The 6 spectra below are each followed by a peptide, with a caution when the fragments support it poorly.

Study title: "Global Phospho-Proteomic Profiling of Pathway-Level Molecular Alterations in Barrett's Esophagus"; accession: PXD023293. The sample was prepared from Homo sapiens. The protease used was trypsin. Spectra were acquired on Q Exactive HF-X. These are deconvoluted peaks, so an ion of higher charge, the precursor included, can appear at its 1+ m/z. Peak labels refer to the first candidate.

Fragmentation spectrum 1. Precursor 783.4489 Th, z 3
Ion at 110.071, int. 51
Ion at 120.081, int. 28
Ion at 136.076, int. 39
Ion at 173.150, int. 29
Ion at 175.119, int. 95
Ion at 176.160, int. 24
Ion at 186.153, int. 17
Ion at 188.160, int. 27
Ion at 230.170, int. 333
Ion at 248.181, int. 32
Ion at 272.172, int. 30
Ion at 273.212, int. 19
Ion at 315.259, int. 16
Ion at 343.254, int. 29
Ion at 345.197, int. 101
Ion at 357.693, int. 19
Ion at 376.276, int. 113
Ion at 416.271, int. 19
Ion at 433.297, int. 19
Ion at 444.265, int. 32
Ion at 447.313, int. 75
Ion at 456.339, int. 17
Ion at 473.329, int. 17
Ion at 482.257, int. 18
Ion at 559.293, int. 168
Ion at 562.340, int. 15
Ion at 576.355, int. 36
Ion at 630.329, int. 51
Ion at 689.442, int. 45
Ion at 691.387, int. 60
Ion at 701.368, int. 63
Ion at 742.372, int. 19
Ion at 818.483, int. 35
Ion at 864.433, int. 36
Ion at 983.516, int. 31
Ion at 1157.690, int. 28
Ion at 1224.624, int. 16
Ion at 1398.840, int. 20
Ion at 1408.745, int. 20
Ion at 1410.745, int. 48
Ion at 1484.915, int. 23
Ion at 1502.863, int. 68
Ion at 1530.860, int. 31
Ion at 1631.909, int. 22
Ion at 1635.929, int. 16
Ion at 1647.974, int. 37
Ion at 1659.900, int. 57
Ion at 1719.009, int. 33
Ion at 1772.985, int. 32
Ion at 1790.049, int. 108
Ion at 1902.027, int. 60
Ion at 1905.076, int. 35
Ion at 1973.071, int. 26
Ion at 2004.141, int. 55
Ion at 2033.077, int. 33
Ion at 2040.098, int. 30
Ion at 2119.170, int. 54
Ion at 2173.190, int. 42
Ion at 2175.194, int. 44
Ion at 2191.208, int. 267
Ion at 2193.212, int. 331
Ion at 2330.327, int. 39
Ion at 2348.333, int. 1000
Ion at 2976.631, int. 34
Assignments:
376.276: y1
447.313: y2
576.355: y3
689.442: y4
818.483: y5
1484.915: y9
1647.974: y10
1719.009: y11
1790.049: y12
1905.076: y13
2004.141: y14
345.197: b1
444.265: b2
559.293: b3
630.329: b4
701.368: b5
864.433: b6
1530.860: b10
1659.900: b11
1772.985: b12
1902.027: b13
1973.071: b14
416.271: a2
1502.863: a10
1631.909: a11
2348.333: precursor
136.076: Imm-Y
230.170: whole tag
Top hit: (+229.16)-DVDAAYLN(-17.03)K(+229.16)VELEAK(+229.16)
Confidence in the match: leaning

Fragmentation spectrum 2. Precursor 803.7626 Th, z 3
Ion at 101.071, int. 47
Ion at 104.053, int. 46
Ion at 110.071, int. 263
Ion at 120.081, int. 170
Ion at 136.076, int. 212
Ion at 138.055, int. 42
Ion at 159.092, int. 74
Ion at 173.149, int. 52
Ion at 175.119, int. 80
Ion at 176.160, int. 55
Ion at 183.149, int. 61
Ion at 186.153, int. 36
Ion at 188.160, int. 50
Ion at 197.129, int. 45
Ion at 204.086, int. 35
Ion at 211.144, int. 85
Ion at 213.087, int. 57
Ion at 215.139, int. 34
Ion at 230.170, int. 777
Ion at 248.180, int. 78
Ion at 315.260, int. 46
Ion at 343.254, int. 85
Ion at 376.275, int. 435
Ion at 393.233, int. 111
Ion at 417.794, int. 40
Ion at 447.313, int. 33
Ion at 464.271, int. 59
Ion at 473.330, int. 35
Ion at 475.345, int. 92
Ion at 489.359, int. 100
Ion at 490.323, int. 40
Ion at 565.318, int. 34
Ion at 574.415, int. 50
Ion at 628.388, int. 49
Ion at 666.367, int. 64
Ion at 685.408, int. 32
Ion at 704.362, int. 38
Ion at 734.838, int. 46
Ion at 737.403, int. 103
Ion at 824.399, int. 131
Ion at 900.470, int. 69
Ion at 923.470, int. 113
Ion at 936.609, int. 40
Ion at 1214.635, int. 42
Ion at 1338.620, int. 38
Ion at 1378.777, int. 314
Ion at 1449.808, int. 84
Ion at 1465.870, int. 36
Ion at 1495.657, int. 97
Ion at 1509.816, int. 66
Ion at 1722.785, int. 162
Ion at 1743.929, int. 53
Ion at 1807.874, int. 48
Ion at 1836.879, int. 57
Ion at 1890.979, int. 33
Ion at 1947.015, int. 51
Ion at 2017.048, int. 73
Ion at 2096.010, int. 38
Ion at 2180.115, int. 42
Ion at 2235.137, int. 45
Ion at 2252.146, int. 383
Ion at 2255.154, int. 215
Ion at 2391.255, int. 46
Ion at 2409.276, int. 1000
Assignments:
376.275: y1
475.345: y2
574.415: y3
1378.777: y10
1509.816: y11
1743.929: y13
2017.048: y16
393.233: b1
464.271: b2
565.318: b3
666.367: b4
737.403: b5
900.470: b6
1495.657: b11
1722.785: b13
2409.276: precursor
104.053: Imm-M
136.076: Imm-Y
230.170: whole tag
Top hit: (+229.16)-YATTAYMPSEEINLVVK(+229.16) + a sodium ion in place of a proton (+21.982 Da) (site open)
Confidence in the match: fairly confident

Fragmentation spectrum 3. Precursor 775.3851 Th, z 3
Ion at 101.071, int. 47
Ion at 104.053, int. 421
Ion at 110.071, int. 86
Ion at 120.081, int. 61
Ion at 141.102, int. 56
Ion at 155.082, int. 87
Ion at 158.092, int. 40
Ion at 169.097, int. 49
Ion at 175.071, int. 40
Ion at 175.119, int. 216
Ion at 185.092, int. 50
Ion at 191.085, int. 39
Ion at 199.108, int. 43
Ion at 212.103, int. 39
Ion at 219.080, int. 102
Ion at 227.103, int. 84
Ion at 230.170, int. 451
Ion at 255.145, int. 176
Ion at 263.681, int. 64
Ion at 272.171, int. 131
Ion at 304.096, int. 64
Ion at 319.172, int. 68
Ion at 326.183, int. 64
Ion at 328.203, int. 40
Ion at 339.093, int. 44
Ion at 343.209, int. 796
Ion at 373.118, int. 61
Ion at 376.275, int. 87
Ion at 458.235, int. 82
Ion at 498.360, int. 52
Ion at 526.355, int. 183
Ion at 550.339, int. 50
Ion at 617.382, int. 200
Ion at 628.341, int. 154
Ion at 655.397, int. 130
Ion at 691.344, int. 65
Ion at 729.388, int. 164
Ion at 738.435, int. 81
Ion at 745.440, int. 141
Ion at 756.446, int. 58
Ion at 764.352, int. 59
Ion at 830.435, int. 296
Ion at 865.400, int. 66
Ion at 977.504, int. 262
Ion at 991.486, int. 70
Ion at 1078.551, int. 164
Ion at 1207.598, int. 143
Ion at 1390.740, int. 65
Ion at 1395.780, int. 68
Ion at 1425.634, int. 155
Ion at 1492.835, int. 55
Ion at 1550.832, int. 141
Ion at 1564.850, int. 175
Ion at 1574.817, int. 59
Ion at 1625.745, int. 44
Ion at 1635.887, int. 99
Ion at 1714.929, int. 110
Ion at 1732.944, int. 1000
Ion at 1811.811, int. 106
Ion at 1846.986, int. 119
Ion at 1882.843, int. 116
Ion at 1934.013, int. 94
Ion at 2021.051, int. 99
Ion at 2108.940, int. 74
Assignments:
175.119: y1
272.171: y2
343.209: y3
458.235: y4
628.341: y6
729.388: y7
830.435: y8
977.504: y9
1078.551: y10
1207.598: y11
1564.850: y12
1635.887: y13
1732.944: y14
1846.986: y15
1934.013: y16
2021.051: y17
304.096: b3
158.092: y1-NH3
255.145: y2-NH3
326.183: y3-NH3
1714.929: y14-H2O
373.118: b4-H2O
141.102: internal PA-CO
169.097: internal PA
175.071: internal SS
191.085: internal MS-CO
212.103: internal NP
219.080: internal MS
526.355: internal PAK(+229.16)
655.397: internal PAK(+229.16)E
756.446: internal PAK(+229.16)ET
104.053: Imm-M
120.081: Imm-F
230.170: whole tag
Top hit: GDMSSNPAK(+229.16)ETFTTGLDAPR
Confidence in the match: confident

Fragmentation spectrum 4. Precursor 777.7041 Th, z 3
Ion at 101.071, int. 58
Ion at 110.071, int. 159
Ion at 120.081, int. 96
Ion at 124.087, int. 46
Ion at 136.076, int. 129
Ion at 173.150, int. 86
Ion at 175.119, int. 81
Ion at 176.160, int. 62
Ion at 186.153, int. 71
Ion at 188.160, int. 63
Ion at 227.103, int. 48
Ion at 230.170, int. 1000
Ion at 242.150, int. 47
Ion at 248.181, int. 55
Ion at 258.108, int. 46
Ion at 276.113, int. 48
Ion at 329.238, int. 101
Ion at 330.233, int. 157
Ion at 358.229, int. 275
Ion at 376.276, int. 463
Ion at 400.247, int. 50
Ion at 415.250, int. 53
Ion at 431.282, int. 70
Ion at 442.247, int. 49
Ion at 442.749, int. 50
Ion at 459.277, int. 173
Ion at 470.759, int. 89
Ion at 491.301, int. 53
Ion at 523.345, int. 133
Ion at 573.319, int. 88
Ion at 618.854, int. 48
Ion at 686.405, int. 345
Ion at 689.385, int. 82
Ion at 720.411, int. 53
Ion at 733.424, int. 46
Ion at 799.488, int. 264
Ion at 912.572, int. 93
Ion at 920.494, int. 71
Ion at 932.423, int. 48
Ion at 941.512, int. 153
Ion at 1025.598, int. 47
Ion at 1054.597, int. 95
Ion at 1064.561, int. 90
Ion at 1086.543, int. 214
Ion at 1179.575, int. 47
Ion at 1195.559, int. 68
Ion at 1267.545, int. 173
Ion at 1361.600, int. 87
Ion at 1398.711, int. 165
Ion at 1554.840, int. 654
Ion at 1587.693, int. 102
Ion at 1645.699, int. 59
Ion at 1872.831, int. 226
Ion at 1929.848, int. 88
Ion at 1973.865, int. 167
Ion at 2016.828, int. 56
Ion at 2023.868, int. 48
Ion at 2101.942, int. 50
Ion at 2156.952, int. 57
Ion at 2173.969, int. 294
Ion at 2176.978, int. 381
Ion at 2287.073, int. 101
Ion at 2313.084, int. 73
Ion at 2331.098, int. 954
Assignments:
376.276: y1
523.345: y2
686.405: y3
1064.561: y6
1361.600: y8
1587.693: y10
1872.831: y13
1973.865: y14
358.229: b1
459.277: b2
1267.545: b9
1645.699: b12
442.247: b2-NH3
330.233: a1
431.282: a2
2331.098: precursor
101.071: Imm-Q
120.081: Imm-F
136.076: Imm-Y
230.170: whole tag
Top hit: (+229.16)-QTPTSPEC(+57.02)DYSQYFK(+229.16) with a sodium ion in place of a proton (+21.982 Da) (unlocalised)
Confidence in the match: fairly confident

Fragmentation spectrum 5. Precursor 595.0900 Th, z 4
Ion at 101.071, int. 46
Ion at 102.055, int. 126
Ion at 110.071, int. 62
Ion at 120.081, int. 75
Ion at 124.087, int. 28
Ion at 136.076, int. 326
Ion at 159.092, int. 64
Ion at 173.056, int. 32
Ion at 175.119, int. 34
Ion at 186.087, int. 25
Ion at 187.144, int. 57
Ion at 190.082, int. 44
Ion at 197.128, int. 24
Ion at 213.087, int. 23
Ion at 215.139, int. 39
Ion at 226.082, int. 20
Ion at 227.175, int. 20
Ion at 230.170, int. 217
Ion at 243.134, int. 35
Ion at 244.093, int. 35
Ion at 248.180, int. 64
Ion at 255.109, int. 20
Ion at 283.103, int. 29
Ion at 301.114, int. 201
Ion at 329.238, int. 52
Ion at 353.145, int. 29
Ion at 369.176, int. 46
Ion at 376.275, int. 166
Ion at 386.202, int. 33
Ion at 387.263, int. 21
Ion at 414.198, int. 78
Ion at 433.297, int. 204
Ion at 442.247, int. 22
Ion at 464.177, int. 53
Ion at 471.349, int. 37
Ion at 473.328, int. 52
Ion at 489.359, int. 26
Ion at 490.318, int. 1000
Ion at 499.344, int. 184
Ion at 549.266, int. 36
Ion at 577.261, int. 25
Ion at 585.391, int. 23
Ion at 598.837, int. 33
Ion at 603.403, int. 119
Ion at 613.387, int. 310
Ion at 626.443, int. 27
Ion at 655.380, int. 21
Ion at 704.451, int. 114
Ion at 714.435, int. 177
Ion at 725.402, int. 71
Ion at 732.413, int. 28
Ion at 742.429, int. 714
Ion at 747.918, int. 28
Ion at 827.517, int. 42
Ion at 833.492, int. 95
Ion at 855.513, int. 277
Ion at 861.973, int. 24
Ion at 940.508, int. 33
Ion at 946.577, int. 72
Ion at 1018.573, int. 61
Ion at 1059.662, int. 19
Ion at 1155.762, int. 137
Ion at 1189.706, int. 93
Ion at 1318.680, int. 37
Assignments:
376.275: y1
433.297: y2
490.318: y3
603.403: y4
704.451: y5
833.492: y6
946.577: y7
1059.662: y8
329.238: b1
499.344: b3
613.387: b4
742.429: b5
855.513: b6
1018.573: b7
1318.680: b10
585.391: y4-H2O
725.402: b5-NH3
471.349: a3
714.435: a5
827.517: a6
173.056: internal N(+0.98)G
186.087: internal GQ
187.144: internal TI-CO
197.128: internal TI-H2O
215.139: internal TI
226.082: internal NE-H2O
227.175: internal IL
243.134: internal EL
244.093: internal NE
301.114: internal N(+0.98)GQ
414.198: internal GLNE
464.177: internal YN(+0.98)GQ
101.071: Imm-Q
102.055: Imm-E
136.076: Imm-Y
230.170: whole tag
Top hit: (+229.16)-VGLNELYN(+0.98)GQILETIGGK(+229.16)
Confidence in the match: fairly confident

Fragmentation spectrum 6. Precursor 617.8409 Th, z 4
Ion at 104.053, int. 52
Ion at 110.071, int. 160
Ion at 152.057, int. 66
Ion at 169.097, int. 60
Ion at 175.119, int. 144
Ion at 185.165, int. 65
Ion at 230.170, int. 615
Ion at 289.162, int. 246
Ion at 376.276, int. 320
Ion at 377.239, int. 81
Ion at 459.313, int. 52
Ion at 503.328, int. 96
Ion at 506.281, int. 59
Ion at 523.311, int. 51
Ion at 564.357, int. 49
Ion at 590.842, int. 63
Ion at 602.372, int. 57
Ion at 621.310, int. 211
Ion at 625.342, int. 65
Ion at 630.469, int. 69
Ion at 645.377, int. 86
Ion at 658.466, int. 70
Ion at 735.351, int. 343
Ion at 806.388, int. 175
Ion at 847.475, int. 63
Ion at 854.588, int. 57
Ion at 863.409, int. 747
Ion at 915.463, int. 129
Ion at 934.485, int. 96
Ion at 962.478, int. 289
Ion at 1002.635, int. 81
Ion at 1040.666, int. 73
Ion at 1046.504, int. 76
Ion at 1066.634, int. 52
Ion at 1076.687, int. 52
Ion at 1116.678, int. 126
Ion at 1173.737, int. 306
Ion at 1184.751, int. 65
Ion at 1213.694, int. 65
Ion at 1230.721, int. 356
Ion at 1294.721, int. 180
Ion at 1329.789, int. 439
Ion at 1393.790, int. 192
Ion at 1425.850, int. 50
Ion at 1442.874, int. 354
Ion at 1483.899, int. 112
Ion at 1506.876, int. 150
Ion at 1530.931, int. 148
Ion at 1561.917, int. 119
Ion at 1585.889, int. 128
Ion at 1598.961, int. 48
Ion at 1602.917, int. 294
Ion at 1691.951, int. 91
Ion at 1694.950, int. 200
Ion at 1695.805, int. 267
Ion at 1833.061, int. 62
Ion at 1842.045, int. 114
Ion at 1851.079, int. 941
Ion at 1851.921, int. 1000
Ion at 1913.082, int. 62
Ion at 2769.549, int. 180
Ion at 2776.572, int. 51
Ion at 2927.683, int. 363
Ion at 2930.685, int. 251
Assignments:
376.276: y1
523.311: y2
1066.634: y5
590.842: y6²⁺
1294.721: y7
1393.790: y8
1506.876: y9
377.239: b1
506.281: b2
621.310: b3
735.351: b4
806.388: b5
863.409: b6
962.478: b7
459.313: y2-CH4SO
645.377: y4-CH4SO
1002.635: y5-CH4SO
1116.678: y6-CH4SO
1230.721: y7-CH4SO
1329.789: y8-CH4SO
1442.874: y9-CH4SO
1598.961: y11-CH4SO
934.485: a7
104.053: Imm-M
230.170: whole tag
Top hit: (+229.16)-FEDNAGVIVNNK(+229.16)GEM(+15.99)K(+229.16)
Confidence in the match: confident